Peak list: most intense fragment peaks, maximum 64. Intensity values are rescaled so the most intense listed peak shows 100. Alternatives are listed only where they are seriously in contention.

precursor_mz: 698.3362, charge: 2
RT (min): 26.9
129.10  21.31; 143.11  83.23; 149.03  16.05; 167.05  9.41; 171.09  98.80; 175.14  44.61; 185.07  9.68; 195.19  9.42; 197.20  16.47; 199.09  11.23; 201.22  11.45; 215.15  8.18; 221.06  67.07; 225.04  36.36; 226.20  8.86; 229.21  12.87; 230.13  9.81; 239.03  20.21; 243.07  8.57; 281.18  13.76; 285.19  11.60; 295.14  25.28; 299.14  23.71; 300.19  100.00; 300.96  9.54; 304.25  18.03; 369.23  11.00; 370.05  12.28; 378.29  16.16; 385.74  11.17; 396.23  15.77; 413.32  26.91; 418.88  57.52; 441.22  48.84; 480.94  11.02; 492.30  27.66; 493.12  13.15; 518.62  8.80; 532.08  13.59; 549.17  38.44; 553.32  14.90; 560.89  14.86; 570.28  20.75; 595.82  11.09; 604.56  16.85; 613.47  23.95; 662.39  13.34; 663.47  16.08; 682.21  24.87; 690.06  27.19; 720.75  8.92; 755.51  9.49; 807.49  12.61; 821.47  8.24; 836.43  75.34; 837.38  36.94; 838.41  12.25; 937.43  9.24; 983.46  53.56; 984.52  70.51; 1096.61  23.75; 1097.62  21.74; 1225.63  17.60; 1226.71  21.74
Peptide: AVELFHEEHER (prob. 0.99)
Monoisotopic mass: 1394.6579 Da
Precursor error: -0.0 ppm
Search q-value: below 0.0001
Source protein: 5-oxoprolinase (ATP-hydrolyzing) (MSMEI_3879, I7G417)
Protein positions: 325-335
Organism: Mycolicibacterium smegmatis
Peaks accounted for: 300.19 is b3 | 171.09 is b2 | 143.11 is a2 | 836.43 is y6 | 418.88 is y6 2+ | 983.46 is y7 | 441.22 is y3 | 175.14 is y1 | 549.17 is y8 2+ | 837.38 is y6 iso1 | 492.30 is y7 2+ | 413.32 is b4 | 613.47 is y9 2+ | 1096.61 is y8 | 570.28 is y4 | 304.25 is y2 | 1225.63 is y9 | 937.43 is b8-H2O

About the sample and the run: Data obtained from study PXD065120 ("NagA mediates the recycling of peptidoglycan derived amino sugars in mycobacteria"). Organism: Mycolicibacterium smegmatis. Experimental condition: material: whole cells; medium: Middlebrook 7H9; time: mid-exponential phase (OD600 0.8); genotype: wild type. Proteins were subjected to digestion with trypsin. Analysis was carried out on Orbitrap Fusion. Fragment tolerance: 0.5 m/z.